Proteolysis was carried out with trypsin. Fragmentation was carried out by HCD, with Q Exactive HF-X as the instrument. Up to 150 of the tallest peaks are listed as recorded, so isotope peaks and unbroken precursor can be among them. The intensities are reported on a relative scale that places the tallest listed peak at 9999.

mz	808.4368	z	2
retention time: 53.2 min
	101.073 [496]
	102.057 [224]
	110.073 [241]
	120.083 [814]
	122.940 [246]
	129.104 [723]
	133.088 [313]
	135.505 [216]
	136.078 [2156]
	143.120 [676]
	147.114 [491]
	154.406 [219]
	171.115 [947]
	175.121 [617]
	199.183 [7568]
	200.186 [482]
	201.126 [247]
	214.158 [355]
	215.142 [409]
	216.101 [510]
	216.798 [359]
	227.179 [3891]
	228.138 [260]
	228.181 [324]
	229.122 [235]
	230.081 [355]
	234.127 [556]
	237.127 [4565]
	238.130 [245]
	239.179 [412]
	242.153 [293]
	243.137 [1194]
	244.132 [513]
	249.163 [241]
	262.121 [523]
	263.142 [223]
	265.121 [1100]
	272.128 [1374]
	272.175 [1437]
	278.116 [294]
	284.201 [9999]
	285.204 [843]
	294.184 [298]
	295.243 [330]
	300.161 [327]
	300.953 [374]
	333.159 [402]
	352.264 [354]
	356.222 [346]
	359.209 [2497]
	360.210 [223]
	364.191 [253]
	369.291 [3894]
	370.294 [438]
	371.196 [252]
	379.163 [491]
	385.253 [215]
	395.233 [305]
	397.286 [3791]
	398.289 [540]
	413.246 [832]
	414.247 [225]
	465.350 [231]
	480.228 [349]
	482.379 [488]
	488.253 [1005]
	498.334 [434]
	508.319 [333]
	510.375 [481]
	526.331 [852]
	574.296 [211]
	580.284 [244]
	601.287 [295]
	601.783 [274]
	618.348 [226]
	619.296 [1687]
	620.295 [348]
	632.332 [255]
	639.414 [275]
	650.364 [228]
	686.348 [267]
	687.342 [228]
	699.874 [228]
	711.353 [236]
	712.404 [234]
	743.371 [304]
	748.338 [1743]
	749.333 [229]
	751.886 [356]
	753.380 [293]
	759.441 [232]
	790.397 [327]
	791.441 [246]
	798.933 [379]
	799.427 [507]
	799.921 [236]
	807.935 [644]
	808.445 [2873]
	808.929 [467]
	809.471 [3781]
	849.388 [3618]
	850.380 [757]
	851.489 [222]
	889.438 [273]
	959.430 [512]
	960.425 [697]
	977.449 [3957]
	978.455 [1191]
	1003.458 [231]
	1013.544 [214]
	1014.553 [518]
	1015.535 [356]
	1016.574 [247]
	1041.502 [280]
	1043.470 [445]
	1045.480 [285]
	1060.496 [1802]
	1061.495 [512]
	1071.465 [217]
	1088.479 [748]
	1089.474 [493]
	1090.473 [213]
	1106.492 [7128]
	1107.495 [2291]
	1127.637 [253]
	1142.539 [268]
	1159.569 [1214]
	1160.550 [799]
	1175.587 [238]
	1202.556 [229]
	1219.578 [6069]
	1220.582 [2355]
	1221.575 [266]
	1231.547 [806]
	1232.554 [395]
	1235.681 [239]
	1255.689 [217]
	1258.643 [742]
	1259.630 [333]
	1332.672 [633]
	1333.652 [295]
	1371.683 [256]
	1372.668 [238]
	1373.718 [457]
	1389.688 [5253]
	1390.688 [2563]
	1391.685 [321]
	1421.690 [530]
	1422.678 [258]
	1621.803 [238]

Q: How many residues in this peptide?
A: Peptide length = 14 residues.

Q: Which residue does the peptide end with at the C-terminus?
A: Arginine, written R.

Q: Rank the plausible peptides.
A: {"IIGLLEQTEMESPR": 0.99}

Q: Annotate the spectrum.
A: 101.073 imm Q | 102.057 imm E | 143.120 int. IG-CO | 171.115 int. IG | 175.121 y1 | 199.183 a2 | 200.186 a2 isotope | 215.142 int. LE-CO | 227.179 b2 | 228.181 b2 isotope | 243.137 int. LE | 272.175 y2 | 284.201 b3 | 285.204 b3 isotope | 356.222 int. LLE | 359.209 y3 | 360.210 y3 isotope | 369.291 a4 | 370.294 a4 isotope | 371.196 int. LEQ | 397.286 b4 | 398.289 b4 isotope | 413.246 int. GLLE | 414.247 int. GLLE isotope | 482.379 a5 | 488.253 y4 | 510.375 b5 | 601.287 y5-H2O | 619.296 y5 | 620.295 y5 isotope | 639.414 b6 | 686.348 y12-H2O++ | 743.371 y13-NH3++ | 748.338 y6 | 751.886 y13++ | 799.427 precursor-H2O++ | 799.921 precursor-H2O++ isotope | 849.388 y7 | 959.430 y8-H2O | 960.425 y8-NH3 | 977.449 y8 | 978.455 y8 isotope | 1088.479 y9-H2O | 1089.474 y9-H2O isotope | 1090.473 y9-H2O 2nd isotope | 1106.492 y9 | 1107.495 y9 isotope | 1202.556 y10-NH3 | 1219.578 y10 | 1220.582 y10 isotope | 1221.575 y10 2nd isotope | 1332.672 y11 | 1371.683 y12-H2O | 1372.668 y12-NH3 | 1389.688 y12 | 1390.688 y12 isotope | 1391.685 y12 2nd isotope